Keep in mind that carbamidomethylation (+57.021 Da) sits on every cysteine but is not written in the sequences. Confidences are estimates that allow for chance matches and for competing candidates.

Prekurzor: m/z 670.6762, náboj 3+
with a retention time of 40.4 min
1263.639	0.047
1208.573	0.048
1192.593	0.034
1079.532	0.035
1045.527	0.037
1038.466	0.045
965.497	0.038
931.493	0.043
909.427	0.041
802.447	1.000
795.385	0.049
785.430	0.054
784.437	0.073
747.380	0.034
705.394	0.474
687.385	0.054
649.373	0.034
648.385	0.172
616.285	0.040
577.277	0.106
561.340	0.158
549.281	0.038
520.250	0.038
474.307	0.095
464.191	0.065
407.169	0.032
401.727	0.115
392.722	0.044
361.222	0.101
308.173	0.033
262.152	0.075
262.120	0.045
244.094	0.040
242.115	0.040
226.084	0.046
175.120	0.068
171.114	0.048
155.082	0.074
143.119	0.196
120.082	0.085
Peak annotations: 120.082 imm. F, 143.119 a2, 155.082 int(GP), 171.114 b2, 175.120 y1, 226.084 int(NE-H2O), 242.115 int(PGS), 244.094 int(NE), 262.120 int(FN), 262.152 y2, 308.173 int(GHI), 361.222 y3, 392.722 y8-H2O^2, 401.727 y8^2, 407.169 int(PDGH), 474.307 y4, 561.340 y5, 616.285 b7-H2O, 687.385 y7-H2O, 705.394 y7, 747.380 b8, 784.437 y8-H2O, 802.447 y8, 931.493 y9, 965.497 b10, 1045.527 y10, 1079.532 b11, 1192.593 y11, 1208.573 b12, 1263.639 y12
Leading candidate: GIGPDGHIAFNEPGSSLVSR
ID confidence: high
PTMs: none
Chemical formula: C87H136N26O29
Monoisotopic mass: 2008.9967 Da
Precursor mass error: +5.0 ppm
Backbone bonds with an ion: 12 of 19
Observed mass: 2009.007 Da
Order not shown by the fragments: G1-I2, G3-I8, G14-S15

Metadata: Biological source: Homo sapiens. Fragmentation technique: HCD.